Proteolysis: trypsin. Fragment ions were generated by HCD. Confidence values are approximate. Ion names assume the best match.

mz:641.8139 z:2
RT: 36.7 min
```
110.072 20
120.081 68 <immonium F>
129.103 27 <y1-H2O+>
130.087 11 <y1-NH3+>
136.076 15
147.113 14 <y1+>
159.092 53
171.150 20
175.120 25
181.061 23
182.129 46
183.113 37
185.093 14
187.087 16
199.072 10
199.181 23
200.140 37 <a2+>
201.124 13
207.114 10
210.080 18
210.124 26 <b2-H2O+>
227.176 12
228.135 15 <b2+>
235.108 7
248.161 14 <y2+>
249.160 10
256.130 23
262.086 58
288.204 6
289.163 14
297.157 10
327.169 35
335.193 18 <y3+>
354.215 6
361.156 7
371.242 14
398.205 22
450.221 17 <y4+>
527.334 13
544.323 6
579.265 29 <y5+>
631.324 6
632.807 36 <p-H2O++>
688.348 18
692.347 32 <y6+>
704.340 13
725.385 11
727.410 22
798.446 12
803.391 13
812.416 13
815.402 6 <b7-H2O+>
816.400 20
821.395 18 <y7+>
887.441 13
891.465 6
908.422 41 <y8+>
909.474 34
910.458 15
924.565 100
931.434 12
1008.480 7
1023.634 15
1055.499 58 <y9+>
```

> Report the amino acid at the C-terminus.
Lysine, K.

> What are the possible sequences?
1. QVFSEIEDSTK (prob. 99%)

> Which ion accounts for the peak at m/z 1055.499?
Assignment for m/z 1055.499: y9+, i.e. the last 9 residues (FSEIEDSTK), charge 1+.

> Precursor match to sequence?
From the calculated m/z, 641.8117, an error of +3.4 ppm follows.

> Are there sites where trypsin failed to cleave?
None.

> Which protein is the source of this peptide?
Breast cancer type 2 susceptibility protein (BRCA2, P51587), residues 1998 to 2008.